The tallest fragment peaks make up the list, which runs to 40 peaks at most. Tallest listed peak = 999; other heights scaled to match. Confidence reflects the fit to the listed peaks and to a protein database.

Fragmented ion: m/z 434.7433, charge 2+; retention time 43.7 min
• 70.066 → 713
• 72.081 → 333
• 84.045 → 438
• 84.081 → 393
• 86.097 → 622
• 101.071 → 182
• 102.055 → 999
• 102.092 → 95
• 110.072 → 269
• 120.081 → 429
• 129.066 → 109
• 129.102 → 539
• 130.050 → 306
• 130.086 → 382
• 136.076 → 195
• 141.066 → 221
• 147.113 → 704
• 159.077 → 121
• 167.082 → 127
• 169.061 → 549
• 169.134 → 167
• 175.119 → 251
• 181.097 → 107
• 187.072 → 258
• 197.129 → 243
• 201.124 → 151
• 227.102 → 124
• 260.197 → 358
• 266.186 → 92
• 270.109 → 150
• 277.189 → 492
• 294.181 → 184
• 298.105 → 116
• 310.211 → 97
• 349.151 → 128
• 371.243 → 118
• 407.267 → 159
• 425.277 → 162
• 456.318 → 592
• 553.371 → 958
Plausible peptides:
* EGEPPVLK (99%)
Mods: none
Molecular formula: C39H65N9O13
Error: +2.1 ppm
Matched intensity: 76%
From protein: PAT complex subunit CCDC47 (ccdc-47, Q23382)
Residues: 44-51
Measured neutral mass: 867.472 Da
Annotation:
- a1, 102.055
- y5, 553.371
- Imm-P, 70.066
- y1, 147.113
- Imm-L/I, 86.097
- y4, 456.318
- b2-H2O, 169.061
- y1-H2O, 129.102
- y5++, 277.189
- Imm-E-H2O, 84.045
- Imm-K-NH3, 84.081
- y1-NH3, 130.086
- y2, 260.197
- Imm-V, 72.081
- b2, 187.072
- internal PV, 197.129
- internal PPV, 294.181
- internal PV-CO, 169.134
- internal PPVL, 407.267
- internal EP, 227.102
- a2, 159.077
- b3-H2O, 298.105
- internal PVL, 310.211

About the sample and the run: Species in the dataset: Caenorhabditis elegans and Homo sapiens. Digestion of the proteins employed trypsin. The mass spectrometer used was Q Exactive HF, with HCD as the fragmentation method.